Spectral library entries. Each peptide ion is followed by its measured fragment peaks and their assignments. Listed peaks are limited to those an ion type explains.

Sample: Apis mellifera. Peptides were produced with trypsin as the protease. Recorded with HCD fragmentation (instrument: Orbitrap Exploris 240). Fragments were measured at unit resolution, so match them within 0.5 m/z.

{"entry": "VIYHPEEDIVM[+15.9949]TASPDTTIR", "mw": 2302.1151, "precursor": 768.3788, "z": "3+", "mz": [175.23, 185.21, 213.23, 490.42, 513.38, 514.31, 605.40, 702.50, 703.39, 789.51, 790.46, 860.47, 961.60, 962.63, 983.57, 984.53, 1096.66, 1097.56, 1108.57, 1195.79, 1196.69], "y": [58, 59, 46, 83, 48, 18, 24, 85, 32, 90, 28, 32, 62, 28, 100, 54, 85, 50, 19, 47, 40], "assignment": ["y1", "a2", "b2", "y4", "b4", "b4 M+1", "y5", "y6", "y6 M+1", "y7", "y7 M+1", "y8", "y9", "y9 M+1", "b8", "b8 M+1", "b9", "b9 M+1", "y10", "b10", "b10 M+1"]}
P(correct): 99%

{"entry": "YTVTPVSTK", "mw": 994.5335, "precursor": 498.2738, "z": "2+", "mz": [129.16, 147.22, 230.21, 237.15, 247.15, 265.23, 335.21, 346.18, 434.29, 513.32, 531.37, 532.37, 614.40, 632.42, 633.49, 731.51, 732.53, 832.58, 833.52], "y": [64, 45, 14, 78, 45, 33, 54, 11, 8, 8, 100, 29, 11, 53, 17, 35, 14, 18, 9], "assignment": ["y1-H2O", "y1", "y2-H2O", "a2", "b2-H2O", "b2", "y3", "b3-H2O", "y4", "y5-H2O", "y5", "y5 M+1", "y6-H2O", "y6", "y6 M+1", "y7", "y7 M+1", "y8", "y8 M+1"]}
P(correct): 99%

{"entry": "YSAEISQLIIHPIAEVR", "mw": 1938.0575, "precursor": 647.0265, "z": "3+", "mz": [157.21, 175.24, 223.15, 233.19, 251.21, 274.30, 304.20, 403.23, 433.22, 451.23, 628.42, 684.48, 685.46, 688.55, 821.53, 822.51, 934.67, 935.66, 1047.66, 1048.66], "y": [14, 26, 35, 47, 27, 26, 17, 15, 100, 14, 19, 59, 27, 12, 44, 13, 36, 21, 20, 16], "assignment": ["y1-H2O", "y1", "a2", "b2-H2O", "b2", "y2", "b3-H2O", "y3", "b4-H2O", "b4", "b11(2+)", "y6", "y6 M+1", "y12(2+)", "y7", "y7 M+1", "y8", "y8 M+1", "y9", "y9 M+1"]}
P(correct): 99%

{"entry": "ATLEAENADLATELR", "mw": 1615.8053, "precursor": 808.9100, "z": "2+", "mz": [145.19, 155.09, 158.16, 173.12, 175.23, 268.18, 286.19, 288.31, 387.29, 397.27, 415.33, 417.27, 458.33, 486.29, 518.36, 519.30, 589.35, 590.41, 702.50, 703.46, 817.52, 818.44, 888.62, 889.58, 985.58, 1002.62, 1003.54, 1131.64, 1132.67, 1202.71, 1203.67, 1331.77, 1332.79], "y": [20, 27, 12, 49, 57, 100, 15, 71, 18, 23, 35, 18, 13, 12, 32, 10, 47, 15, 99, 39, 67, 22, 44, 31, 12, 87, 48, 57, 36, 94, 66, 44, 35], "assignment": ["a2", "b2-H2O", "y1-NH3", "b2", "y1", "b3-H2O", "b3", "y2", "a4", "b4-H2O", "b4", "y3", "a5", "b5", "y4", "y4 M+1", "y5", "y5 M+1", "y6", "y6 M+1", "y7", "y7 M+1", "y8", "y8 M+1", "y9-NH3", "y9", "y9 M+1", "y10", "y10 M+1", "y11", "y11 M+1", "y12", "y12 M+1"]}
P(correct): 99%